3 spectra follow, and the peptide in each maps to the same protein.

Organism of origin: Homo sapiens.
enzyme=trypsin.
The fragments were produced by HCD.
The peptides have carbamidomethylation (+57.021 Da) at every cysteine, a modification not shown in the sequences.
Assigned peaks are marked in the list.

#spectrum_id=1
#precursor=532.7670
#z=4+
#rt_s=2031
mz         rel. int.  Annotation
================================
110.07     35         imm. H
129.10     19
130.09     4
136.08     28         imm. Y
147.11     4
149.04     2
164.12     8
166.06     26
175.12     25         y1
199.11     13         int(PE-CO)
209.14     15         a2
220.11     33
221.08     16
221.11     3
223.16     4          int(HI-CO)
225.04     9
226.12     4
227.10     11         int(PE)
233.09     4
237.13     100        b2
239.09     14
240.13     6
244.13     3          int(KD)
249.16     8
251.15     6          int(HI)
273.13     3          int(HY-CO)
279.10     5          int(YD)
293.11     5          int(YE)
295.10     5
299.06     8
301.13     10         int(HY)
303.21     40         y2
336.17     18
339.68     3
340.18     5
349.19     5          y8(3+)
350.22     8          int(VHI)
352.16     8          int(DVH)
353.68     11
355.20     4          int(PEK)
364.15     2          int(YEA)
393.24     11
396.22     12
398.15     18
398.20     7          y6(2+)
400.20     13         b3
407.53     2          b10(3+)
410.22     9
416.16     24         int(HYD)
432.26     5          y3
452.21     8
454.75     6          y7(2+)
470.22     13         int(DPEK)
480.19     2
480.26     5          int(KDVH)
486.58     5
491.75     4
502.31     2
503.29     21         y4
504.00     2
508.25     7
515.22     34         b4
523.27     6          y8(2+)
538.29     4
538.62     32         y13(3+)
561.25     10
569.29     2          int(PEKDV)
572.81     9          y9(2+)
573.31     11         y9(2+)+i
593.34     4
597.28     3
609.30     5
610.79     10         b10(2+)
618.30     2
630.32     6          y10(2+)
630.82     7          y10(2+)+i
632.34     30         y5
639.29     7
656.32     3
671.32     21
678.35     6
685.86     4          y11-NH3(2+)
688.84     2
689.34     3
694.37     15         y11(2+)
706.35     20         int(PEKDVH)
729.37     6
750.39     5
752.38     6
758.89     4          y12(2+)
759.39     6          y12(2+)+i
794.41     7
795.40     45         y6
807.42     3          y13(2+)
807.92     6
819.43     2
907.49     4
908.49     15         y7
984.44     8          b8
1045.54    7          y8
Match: VHYDPEKDVHIYEAQ(deam)KR
Match confidence: 99%

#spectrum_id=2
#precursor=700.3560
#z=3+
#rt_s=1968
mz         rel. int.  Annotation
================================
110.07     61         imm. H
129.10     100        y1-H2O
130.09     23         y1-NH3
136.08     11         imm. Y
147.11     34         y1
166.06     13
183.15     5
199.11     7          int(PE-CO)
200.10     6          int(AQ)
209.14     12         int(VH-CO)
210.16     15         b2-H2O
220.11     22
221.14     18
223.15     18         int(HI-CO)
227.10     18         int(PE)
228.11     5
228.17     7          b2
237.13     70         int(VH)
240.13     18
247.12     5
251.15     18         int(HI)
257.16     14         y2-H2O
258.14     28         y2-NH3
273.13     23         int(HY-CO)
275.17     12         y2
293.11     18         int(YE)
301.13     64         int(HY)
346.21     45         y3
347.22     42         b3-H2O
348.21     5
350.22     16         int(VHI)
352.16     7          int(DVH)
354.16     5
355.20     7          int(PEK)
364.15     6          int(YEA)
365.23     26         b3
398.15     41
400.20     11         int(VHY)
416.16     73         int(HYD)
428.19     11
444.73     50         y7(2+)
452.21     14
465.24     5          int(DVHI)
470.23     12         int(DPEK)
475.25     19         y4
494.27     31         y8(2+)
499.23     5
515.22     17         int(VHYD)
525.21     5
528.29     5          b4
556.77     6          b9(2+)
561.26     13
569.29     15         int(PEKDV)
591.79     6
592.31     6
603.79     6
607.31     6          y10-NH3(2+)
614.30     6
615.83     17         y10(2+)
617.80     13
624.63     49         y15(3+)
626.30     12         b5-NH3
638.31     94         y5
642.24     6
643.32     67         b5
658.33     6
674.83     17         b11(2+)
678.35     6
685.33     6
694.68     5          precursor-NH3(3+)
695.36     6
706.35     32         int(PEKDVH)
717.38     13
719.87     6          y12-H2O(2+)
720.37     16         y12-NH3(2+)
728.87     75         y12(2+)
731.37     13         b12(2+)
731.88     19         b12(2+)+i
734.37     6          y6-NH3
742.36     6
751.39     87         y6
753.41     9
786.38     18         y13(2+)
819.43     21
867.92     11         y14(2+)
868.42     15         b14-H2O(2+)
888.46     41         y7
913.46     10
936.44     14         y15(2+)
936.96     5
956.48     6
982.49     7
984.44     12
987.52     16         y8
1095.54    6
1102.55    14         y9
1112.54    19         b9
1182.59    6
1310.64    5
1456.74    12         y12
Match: KVHYDPEKDVHIYEAQK
Match confidence: 99%

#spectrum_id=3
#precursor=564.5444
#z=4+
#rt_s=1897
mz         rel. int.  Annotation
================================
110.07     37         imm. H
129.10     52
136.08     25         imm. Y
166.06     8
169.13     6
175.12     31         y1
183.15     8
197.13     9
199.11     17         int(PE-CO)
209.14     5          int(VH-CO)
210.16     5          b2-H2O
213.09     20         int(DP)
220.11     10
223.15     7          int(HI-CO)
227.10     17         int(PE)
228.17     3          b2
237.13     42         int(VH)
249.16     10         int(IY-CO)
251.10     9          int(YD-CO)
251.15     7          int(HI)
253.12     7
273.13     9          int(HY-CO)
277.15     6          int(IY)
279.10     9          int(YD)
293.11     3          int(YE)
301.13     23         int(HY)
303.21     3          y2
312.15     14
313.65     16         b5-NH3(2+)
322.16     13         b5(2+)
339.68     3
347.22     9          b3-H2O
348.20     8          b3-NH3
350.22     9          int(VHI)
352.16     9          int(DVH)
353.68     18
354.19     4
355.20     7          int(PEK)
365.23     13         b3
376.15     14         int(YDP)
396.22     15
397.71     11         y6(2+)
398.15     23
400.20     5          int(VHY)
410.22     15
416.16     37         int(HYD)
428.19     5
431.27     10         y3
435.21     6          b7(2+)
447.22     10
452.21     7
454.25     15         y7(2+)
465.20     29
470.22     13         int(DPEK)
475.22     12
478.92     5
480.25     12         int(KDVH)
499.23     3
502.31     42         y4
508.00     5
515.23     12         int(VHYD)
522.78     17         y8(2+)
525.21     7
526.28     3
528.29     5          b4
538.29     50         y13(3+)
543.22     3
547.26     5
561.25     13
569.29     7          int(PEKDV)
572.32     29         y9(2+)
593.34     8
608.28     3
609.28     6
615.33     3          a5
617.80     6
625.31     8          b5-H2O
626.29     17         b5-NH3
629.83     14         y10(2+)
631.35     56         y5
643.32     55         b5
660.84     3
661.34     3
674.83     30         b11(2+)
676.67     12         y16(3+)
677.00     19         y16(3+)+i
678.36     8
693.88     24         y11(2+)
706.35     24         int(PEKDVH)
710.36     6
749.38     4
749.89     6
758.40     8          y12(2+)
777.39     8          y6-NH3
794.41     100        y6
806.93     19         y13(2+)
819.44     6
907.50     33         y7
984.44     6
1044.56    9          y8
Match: KVHYDPEKDVHIYEAQKR
Match confidence: 99%

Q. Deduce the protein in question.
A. Protein N-lysine methyltransferase METTL21A (METTL21A, Q8WXB1).

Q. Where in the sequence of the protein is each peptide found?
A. KVHYDPEKDVHIYEAQK (195-211), KVHYDPEKDVHIYEAQKR (195-212), VHYDPEKDVHIYEAQKR (196-212).

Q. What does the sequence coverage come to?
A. 18 of 218 amino acid residues (8%).